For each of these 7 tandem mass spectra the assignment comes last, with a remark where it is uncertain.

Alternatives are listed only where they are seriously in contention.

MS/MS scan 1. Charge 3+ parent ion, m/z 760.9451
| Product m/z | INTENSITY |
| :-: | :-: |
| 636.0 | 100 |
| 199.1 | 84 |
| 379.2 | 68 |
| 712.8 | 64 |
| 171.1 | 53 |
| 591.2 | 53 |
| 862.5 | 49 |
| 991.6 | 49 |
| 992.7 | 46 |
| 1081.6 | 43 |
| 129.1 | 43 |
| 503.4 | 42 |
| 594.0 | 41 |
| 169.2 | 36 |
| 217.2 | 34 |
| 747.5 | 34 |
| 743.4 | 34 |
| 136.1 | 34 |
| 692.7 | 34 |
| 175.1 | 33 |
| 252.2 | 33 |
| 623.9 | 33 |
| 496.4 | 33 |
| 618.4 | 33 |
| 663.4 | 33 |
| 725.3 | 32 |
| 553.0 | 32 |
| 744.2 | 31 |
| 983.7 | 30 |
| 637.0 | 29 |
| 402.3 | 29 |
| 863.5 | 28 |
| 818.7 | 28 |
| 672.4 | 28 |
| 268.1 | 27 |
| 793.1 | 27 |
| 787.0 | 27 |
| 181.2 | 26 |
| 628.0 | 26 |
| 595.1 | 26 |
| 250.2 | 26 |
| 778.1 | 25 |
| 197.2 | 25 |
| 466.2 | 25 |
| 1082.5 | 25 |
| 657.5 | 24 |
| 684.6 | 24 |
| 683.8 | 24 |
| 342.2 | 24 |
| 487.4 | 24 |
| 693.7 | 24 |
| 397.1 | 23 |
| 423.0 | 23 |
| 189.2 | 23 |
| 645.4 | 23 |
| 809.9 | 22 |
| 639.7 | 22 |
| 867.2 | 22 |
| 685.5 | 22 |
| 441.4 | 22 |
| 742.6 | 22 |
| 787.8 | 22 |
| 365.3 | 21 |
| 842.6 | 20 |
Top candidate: ESSES(+79.97)T(+79.97)NTT(+79.97)IEDEDTKVR
Reliability: very low, 20%
Close rivals: ESS(+79.97)ES(+79.97)TNTT(+79.97)IEDEDTKVR (very low, 15%); ESS(+79.97)EST(+79.97)NTT(+79.97)IEDEDTKVR (very low, 10%); ESSES(+79.97)T(+79.97)NT(+79.97)TIEDEDTKVR (very low, 10%)
Localization is not certain.
Ions assigned (top candidate):
m/z 175.1: y1
m/z 189.2: a2
m/z 199.1: b2-H2O
m/z 217.2: b2
m/z 252.2: y4 2+
m/z 402.3: y3
m/z 496.4: y8 2+
m/z 503.4: y4
m/z 553.0: y9 2+
m/z 618.4: y5
m/z 747.5: y6
m/z 862.5: y7
m/z 863.5: y7 isotope
m/z 991.6: y8

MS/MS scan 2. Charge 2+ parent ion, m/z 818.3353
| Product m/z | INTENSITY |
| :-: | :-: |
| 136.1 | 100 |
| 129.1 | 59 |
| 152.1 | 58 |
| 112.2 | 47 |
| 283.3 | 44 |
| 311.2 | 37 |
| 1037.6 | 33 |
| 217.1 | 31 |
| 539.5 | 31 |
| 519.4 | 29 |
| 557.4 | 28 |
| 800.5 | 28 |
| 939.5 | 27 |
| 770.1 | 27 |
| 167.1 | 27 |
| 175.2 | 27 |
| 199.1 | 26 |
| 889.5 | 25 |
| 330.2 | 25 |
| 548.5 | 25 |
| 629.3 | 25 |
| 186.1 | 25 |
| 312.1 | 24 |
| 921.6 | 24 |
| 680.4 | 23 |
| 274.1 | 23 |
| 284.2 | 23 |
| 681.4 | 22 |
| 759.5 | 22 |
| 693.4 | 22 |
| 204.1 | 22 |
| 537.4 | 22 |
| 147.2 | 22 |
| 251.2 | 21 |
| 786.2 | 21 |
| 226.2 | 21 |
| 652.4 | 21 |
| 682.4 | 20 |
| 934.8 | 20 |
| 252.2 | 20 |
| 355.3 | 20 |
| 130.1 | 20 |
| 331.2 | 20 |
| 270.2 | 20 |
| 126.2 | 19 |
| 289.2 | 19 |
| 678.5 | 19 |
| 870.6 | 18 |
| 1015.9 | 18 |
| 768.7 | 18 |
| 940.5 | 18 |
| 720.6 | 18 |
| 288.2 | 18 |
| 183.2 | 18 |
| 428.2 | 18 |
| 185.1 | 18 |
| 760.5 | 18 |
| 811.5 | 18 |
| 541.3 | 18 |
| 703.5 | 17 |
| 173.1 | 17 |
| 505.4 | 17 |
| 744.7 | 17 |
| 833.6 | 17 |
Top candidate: not identified

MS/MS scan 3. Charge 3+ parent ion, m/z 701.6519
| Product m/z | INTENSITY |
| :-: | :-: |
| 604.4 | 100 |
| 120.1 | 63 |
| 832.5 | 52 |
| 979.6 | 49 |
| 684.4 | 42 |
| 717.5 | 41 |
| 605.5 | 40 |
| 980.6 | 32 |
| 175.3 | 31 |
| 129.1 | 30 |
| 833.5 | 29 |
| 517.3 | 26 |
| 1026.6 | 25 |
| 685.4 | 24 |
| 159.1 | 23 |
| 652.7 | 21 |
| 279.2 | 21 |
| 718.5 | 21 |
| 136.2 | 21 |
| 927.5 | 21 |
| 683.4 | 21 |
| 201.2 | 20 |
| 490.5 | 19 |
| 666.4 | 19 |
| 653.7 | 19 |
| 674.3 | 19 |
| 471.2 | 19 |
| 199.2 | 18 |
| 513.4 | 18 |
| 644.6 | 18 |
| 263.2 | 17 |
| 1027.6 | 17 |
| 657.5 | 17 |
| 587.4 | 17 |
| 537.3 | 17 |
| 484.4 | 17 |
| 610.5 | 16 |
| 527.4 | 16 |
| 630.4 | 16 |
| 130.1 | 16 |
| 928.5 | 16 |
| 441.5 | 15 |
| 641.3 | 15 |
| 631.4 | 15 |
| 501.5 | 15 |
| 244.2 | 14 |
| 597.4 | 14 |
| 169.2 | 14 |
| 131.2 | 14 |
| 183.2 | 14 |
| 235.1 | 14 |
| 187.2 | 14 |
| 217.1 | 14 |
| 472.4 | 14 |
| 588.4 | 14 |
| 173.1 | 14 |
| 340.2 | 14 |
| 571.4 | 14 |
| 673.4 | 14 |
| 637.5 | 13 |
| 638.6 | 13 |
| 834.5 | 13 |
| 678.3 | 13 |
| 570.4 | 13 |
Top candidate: unassigned

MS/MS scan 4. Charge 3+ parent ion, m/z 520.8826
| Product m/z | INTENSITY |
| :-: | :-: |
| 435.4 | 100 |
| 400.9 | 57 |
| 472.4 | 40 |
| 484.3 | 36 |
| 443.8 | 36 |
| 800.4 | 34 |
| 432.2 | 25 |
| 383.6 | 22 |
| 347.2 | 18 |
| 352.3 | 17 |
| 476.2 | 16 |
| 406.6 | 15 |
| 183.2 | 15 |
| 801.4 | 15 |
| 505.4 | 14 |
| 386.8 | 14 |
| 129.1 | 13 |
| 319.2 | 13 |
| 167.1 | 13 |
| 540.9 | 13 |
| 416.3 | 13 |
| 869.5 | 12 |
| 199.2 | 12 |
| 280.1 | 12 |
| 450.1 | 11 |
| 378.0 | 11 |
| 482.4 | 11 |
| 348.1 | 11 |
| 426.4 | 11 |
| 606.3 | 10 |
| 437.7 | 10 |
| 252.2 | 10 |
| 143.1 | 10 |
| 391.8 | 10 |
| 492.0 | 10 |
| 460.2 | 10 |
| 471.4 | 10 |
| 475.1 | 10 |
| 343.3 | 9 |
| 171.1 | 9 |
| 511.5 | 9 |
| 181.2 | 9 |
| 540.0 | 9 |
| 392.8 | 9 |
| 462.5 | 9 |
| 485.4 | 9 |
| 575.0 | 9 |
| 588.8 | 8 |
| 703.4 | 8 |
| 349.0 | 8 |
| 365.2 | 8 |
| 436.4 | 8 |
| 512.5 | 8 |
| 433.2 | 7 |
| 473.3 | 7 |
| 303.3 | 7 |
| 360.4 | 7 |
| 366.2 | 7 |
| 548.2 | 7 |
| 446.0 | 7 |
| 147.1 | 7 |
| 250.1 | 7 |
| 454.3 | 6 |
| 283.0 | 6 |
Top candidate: ESS(+79.97)PIPS(+79.97)PTSDRK
Reliability: moderate, 65%
Close rivals: ES(+79.97)SPIPS(+79.97)PTSDRK (very low, 30%)
Localization is not certain.
Species: Homo sapiens
Ions assigned (top candidate):
m/z 129.1: y1-H2O
m/z 147.1: y1
m/z 199.2: b2-H2O
m/z 303.3: y2
m/z 352.3: y6 2+
m/z 386.8: y7-H3PO4 2+
m/z 435.4: y8-H3PO4 2+ or y7 2+
m/z 484.3: y8 2+
m/z 492.0: y9-H3PO4 2+
m/z 505.4: y4
m/z 540.9: y9 2+
m/z 606.3: y5
m/z 703.4: y6

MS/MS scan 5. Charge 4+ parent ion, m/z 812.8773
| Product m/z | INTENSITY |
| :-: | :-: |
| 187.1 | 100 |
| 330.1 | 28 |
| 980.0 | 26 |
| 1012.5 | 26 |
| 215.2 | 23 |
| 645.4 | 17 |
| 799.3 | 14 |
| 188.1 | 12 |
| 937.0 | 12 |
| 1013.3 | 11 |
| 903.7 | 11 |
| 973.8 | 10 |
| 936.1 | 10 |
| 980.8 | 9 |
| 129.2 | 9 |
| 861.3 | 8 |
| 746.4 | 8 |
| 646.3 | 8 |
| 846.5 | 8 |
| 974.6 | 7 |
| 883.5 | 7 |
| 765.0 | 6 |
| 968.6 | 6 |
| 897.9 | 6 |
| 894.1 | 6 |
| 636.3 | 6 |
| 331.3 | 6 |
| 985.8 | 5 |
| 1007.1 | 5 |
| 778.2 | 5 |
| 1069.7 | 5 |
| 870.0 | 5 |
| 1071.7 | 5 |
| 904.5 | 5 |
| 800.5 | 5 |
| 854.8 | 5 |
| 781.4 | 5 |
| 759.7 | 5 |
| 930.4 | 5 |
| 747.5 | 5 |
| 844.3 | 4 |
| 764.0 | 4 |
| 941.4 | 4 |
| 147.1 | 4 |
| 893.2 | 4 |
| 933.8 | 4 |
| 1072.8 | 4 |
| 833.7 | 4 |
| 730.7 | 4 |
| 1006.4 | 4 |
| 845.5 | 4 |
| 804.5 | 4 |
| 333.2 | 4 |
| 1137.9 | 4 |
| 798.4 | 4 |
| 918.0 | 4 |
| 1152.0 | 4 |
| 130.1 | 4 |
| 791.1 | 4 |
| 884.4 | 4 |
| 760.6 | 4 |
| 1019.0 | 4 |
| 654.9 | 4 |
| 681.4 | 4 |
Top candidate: unassigned

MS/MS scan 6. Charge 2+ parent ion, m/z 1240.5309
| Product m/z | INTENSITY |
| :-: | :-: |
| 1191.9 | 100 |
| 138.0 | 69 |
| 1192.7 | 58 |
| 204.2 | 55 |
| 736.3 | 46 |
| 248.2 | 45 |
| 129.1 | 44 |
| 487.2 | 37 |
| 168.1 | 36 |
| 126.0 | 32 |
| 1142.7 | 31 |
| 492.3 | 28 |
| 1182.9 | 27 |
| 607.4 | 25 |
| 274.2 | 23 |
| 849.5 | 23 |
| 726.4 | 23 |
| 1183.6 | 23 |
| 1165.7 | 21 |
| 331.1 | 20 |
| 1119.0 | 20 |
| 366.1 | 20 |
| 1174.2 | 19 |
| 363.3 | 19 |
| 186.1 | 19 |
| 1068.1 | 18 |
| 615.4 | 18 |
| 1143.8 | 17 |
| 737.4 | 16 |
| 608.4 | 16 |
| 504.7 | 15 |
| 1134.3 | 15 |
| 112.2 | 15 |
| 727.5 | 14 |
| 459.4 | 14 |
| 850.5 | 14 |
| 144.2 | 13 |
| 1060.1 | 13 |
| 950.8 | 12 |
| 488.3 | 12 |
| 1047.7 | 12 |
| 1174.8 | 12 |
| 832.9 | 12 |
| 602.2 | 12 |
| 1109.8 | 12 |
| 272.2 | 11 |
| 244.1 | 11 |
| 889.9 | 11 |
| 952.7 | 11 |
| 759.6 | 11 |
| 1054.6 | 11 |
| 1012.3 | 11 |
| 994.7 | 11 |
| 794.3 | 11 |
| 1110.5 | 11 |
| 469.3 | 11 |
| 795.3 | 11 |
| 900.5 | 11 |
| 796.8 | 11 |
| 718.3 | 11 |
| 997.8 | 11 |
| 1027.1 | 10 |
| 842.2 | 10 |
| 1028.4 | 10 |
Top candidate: KSDGVKESSEST(+79.97)NTTIEDEDTK
Reliability: low, 45%
Close rivals: KSDGVKESSES(+79.97)TNTTIEDEDTK (very low, 20%); KSDGVKESSESTNT(+79.97)TIEDEDTK (very low, 10%); KSDGVKESS(+79.97)ESTNTTIEDEDTK (very low, 10%)
Localization is not certain.
Species: Homo sapiens
Ions assigned (top candidate):
m/z 129.1: y1-H2O
m/z 248.2: y2
m/z 331.1: b3
m/z 363.3: y3
m/z 459.4: a5
m/z 469.3: b5-H2O
m/z 487.2: b5
m/z 488.3: b5 isotope
m/z 492.3: y4
m/z 607.4: y5
m/z 615.4: b6
m/z 718.3: y6-H2O
m/z 726.4: b7-H2O
m/z 736.3: y6
m/z 737.4: y6 isotope
m/z 849.5: y7
m/z 850.5: y7 isotope
m/z 900.5: b9-H2O
m/z 1047.7: b10
m/z 1068.1: b20-H3PO4 2+
m/z 1165.7: y10
m/z 1191.9: parent-H3PO4 2+

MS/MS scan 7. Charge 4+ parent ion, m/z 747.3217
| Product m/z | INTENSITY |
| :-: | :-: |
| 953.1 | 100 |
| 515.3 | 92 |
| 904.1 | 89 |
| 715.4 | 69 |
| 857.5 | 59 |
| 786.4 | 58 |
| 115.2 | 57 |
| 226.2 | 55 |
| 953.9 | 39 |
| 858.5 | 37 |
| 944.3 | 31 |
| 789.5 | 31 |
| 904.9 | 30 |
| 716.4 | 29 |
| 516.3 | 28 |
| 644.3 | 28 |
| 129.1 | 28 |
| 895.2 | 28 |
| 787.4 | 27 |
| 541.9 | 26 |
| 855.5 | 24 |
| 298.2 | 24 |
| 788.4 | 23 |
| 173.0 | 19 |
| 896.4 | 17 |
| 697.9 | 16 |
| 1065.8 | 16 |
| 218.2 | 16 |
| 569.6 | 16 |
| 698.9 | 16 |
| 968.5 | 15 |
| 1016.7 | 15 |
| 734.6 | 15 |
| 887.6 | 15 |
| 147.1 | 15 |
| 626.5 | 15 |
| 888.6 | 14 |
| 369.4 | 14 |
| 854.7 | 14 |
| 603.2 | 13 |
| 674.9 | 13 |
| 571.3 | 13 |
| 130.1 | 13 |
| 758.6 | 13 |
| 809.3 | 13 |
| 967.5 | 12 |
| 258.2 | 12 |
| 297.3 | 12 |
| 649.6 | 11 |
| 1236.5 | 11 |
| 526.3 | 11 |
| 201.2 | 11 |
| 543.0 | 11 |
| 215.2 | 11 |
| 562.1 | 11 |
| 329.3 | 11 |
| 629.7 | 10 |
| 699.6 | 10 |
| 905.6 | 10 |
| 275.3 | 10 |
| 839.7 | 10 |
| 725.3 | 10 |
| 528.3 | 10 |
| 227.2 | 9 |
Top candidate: no reliable match

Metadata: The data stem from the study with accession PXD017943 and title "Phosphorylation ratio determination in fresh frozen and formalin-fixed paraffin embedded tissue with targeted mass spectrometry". The sample was prepared from Homo sapiens. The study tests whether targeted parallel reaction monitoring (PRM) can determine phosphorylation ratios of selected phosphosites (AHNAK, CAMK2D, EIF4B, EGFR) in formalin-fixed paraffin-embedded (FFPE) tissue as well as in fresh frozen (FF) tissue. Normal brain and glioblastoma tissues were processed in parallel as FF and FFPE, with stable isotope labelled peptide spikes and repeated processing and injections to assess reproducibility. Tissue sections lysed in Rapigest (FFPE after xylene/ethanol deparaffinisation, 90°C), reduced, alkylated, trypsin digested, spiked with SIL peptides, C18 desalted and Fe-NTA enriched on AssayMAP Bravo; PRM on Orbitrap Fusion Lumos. Acquisition was done on Orbitrap Fusion Lumos. MS2 resolution: low (0.5 m/z tolerance).